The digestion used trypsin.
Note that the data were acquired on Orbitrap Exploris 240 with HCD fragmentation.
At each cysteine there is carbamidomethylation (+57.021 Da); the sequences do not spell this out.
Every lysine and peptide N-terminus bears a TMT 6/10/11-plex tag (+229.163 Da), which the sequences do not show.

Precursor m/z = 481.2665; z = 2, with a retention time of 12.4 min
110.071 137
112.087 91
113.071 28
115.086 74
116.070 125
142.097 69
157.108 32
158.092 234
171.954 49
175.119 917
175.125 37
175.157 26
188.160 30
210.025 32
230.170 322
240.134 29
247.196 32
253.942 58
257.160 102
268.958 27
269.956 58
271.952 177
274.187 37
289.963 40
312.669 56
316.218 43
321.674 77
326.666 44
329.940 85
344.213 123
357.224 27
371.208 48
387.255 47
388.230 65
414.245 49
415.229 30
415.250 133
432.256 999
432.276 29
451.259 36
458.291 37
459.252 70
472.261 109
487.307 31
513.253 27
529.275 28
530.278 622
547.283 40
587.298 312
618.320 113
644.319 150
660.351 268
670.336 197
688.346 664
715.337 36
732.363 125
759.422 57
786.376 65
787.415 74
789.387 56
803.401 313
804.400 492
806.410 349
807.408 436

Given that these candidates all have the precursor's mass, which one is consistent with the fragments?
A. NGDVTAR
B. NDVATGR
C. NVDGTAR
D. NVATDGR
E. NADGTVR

The answer is E. b and y ion matches: 4 for A, 4 for B, 4 for C, 4 for D and 11 for E.

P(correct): 99%
Fragment matches: y1 at 175.119; y2 at 274.187; y4 at 432.256; y5 at 547.283; y6 at 618.320; b1 at 344.213; b2 at 415.250; b3 at 530.278; b4 at 587.298; b5 at 688.346; b6 at 787.415; y1-H2O at 157.108; y1-NH3 at 158.092; y2-NH3 at 257.160; y3-H2O at 357.224; y4-H2O at 414.245; y4-NH3 at 415.229; y5-H2O at 529.275; b3-NH3 at 513.253; b5-H2O at 670.336; a1 at 316.218; a2 at 387.255; a5 at 660.351; a6 at 759.422; precursor-H2O++ at 472.261; Imm-R-NH3 at 112.087; intact tag at 230.170